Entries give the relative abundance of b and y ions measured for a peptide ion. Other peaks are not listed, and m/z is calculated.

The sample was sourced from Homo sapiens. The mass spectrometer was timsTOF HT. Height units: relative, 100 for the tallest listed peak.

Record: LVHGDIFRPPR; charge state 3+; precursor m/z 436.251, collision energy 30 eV
272.172 ... 22 <y2>
336.701 ... 21 <y5++>
350.219 ... 21 <b3>
369.224 ... 35 <y3>
393.243 ... 14 <y6++>
450.756 ... 38 <y7++>
479.267 ... 96 <y8++>
518.290 ... 20 <b9++>
522.267 ... 34 <b5>
525.326 ... 12 <y4>
547.796 ... 100 <y9++>
597.331 ... 50 <y10++>
635.351 ... 8 <b6>
672.394 ... 24 <y5>
785.478 ... 11 <y6>
900.505 ... 19 <y7>
957.526 ... 18 <y8>
1094.585 ... 14 <y9>

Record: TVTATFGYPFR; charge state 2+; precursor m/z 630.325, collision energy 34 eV
419.240 ... 60 <y3>
474.256 ... 50 <b5>
582.303 ... 46 <y4>
621.324 ... 95 <b6>
639.325 ... 47 <y5>
786.393 ... 100 <y6>
887.441 ... 50 <y7>
958.478 ... 75 <y8>
1059.526 ... 89 <y9>

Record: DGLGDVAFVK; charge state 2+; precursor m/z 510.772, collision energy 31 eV
286.140 ... 100 <b3>
343.161 ... 94 <b4>
393.250 ... 52 <y3>
464.287 ... 72 <y4>
563.355 ... 42 <y5>
628.294 ... 43 <b7>
678.382 ... 27 <y6>
735.404 ... 54 <y7>
775.362 ... 54 <b8>
848.488 ... 68 <y8>

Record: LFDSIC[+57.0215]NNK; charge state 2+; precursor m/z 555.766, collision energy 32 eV
261.156 ... 16 <y2>
261.160 ... 24 <b2>
375.199 ... 26 <y3>
376.187 ... 22 <b3>
463.219 ... 24 <b4>
535.229 ... 54 <y4>
648.313 ... 22 <y5>
735.345 ... 27 <y6>
736.333 ... 25 <b6>
850.372 ... 100 <y7>
850.376 ... 10 <b7>
997.441 ... 42 <y8>

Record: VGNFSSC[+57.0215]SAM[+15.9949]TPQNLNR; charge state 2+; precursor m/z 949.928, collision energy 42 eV
271.140 ... 44 <b3>
289.162 ... 100 <y2>
516.289 ... 49 <y4>
592.273 ... 54 <b6>
741.400 ... 69 <y6>
752.303 ... 32 <b7>
842.448 ... 50 <y7>
910.372 ... 23 <b9>
1060.520 ... 28 <y9>
1147.552 ... 52 <y10>
1158.455 ... 47 <b11>
1307.583 ... 36 <y11>
1394.615 ... 67 <y12>
1481.647 ... 23 <y13>

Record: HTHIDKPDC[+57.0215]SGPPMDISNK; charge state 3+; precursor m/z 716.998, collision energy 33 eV
348.188 ... 26 <y3>
451.226 ... 80 <y8++>
461.272 ... 49 <y4>
472.733 ... 53 <b8++>
489.257 ... 65 <b4>
552.748 ... 52 <b9++>
596.264 ... 65 <b10++>
709.308 ... 27 <y13++>
804.392 ... 36 <y7>
844.861 ... 49 <b15++>
955.940 ... 47 <y17++>
958.466 ... 69 <y9>
1006.464 ... 47 <y18++>
1045.498 ... 100 <y10>
1205.529 ... 17 <y11>
1248.543 ... 20 <b11>

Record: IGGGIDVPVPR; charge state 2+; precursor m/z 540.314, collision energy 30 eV
272.172 ... 40 <y2>
285.156 ... 85 <b4>
371.240 ... 100 <y3>
398.240 ... 37 <b5>
468.293 ... 93 <y4>
513.267 ... 52 <b6>
567.361 ... 52 <y5>
612.335 ... 31 <b7>
682.388 ... 41 <y6>
852.494 ... 22 <y8>
909.515 ... 65 <y9>
966.537 ... 31 <y10>

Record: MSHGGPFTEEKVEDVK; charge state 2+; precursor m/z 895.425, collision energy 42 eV
490.251 ... 43 <y4>
846.457 ... 100 <y7>
1300.599 ... 29 <b12>
1320.668 ... 41 <y11>
1434.711 ... 30 <y13>
1643.737 ... 41 <b15>

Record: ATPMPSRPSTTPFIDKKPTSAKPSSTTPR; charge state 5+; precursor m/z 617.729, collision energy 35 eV
373.219 ... 41 <y3>
561.299 ... 42 <y5>
615.328 ... 96 <y12++>
648.331 ... 82 <y6>
745.384 ... 65 <y7>
800.936 ... 99 <y15++>
857.478 ... 84 <y16++>
873.479 ... 47 <y8>
931.013 ... 84 <y17++>
944.516 ... 56 <y9>
979.539 ... 64 <y18++>
1132.596 ... 50 <y11>
1229.648 ... 31 <y12>
1456.769 ... 100 <y27++>

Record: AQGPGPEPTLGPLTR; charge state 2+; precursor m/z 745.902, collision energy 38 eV
543.325 ... 39 <y5>
637.294 ... 64 <b7>
656.409 ... 100 <y6>
757.457 ... 54 <y7>
854.509 ... 79 <y8>
1137.626 ... 59 <y11>
1291.700 ... 100 <y13>

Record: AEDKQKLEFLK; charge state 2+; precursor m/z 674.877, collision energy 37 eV
316.114 ... 42 <b3>
444.209 ... 38 <b4>
536.308 ... 100 <y4>
572.267 ... 29 <b5>
649.392 ... 80 <y5>
700.362 ... 24 <b6>
777.487 ... 50 <y6>
813.446 ... 32 <b7>
905.545 ... 23 <y7>
942.489 ... 32 <b8>
1033.641 ... 34 <y8>
1089.557 ... 27 <b9>
1148.667 ... 71 <y9>
1202.642 ... 97 <b10>